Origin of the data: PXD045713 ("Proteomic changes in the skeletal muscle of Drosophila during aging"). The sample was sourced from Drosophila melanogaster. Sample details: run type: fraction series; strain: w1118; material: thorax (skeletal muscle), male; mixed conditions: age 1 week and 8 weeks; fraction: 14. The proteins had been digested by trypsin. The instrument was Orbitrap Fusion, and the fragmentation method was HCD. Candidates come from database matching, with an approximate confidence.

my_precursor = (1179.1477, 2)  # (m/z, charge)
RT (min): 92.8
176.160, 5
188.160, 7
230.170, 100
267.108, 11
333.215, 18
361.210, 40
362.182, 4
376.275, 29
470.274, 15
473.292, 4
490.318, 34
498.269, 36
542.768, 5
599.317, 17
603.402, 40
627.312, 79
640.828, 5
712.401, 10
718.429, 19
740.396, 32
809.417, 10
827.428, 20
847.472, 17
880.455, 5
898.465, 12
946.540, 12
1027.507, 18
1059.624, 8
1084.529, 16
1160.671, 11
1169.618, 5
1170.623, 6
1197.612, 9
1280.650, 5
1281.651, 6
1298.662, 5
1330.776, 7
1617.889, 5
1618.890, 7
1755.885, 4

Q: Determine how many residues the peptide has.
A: It has 17 residues.

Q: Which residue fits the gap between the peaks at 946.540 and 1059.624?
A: Observed difference: 113.084. Matching residue: leucine or isoleucine (L/I). Residue mass: 113.084.

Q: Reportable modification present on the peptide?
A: Yes, it carries a TMT 6/10/11-plex tag on the N-terminus and a TMT 6/10/11-plex tag on K17.

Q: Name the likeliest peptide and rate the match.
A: [+229.1629]-MHEISAEGITLVEDINK[+229.1629] - secure, 99%

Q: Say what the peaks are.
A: whole tag 230.170; b3+ 627.312; b1+ 361.210; y3+ 603.402; b2+ 498.269; y2+ 490.318; b4+ 740.396; y1+ 376.275; b5+ 827.428; y4+ 718.429; a1+ 333.215; b7+ 1027.507; y5+ 847.472; b8+ 1084.529; a2+ 470.274; y6+ 946.540; b6+ 898.465; int. HE 267.108; y8+ 1160.671; b5-H2O+ 809.417; a4+ 712.401; b9+ 1197.612; y7+ 1059.624; y10+ 1330.776; y13+ iso1 1618.890; b10-H2O+ iso1 1281.651; precursor-NH3++ 1170.623; b6-H2O+ 880.455; b10+ 1298.662; b8++ 542.768; y13+ 1617.889; b10-H2O+ 1280.650; b10-H2O++ 640.828; a9+ 1169.618; y2-NH3+ 473.292

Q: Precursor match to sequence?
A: We calculate m/z 1179.1430, so the error is +4.0 ppm.